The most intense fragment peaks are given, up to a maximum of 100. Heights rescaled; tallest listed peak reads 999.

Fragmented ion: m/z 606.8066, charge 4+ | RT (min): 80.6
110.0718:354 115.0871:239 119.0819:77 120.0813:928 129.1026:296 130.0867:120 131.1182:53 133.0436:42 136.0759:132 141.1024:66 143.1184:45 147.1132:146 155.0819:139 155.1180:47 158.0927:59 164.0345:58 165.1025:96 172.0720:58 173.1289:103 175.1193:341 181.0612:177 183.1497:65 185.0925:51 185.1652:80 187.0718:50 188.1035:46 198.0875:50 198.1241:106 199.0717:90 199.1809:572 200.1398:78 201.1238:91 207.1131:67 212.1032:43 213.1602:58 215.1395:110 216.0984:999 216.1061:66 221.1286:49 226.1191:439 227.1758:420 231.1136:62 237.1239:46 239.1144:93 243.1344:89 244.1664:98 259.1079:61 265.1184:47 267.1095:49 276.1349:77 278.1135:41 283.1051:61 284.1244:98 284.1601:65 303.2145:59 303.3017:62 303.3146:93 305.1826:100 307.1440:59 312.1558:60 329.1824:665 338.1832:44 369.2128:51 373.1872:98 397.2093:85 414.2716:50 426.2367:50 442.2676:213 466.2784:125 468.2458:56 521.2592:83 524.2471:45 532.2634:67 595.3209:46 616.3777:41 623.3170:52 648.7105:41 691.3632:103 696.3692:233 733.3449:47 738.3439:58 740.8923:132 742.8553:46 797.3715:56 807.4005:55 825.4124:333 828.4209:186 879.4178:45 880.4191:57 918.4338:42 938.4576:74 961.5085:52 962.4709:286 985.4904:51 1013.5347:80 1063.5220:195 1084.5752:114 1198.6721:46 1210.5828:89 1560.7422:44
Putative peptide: SQIIPQFQGNTFTHETEYKR (0.99)
Share of listed intensity explained: 60%
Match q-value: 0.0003
Precursor neutral mass: 2423.197 Da
Annotation: 110.07 = imm(H) | 120.08 = imm(F) | 136.08 = imm(Y) | 158.09 = y1-NH3 | 172.07 = int GN | 175.12 = y1 | 188.10 = a2 | 198.09 = b2-H2O | 198.12 = int PQ-CO | 199.07 = b2-NH3 | 199.18 = int II-CO | 216.10 = b2 | 226.12 = int PQ | 227.18 = int II | 239.11 = int TH | 267.11 = int HE | 276.13 = int QF | 303.21 = y2 | 312.16 = b3-NH3 | 329.18 = b3 | 373.19 = int PQF | 414.27 = a4 | 442.27 = b4 | 466.28 = y3 | 532.26 = y8++ | 595.32 = y4 | 696.37 = y5 | 733.34 = y12-NH3++ | 797.37 = y13-NH3++ | 807.40 = y6-H2O | 825.41 = y6 | 879.42 = y14++ | 962.47 = y7 | 1063.52 = y8 | 1210.58 = y9

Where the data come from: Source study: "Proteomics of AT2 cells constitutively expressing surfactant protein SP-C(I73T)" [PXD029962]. The sample was obtained from Mus musculus. Digestion enzyme: trypsin. Note that the data were acquired on Q Exactive HF with HCD fragmentation.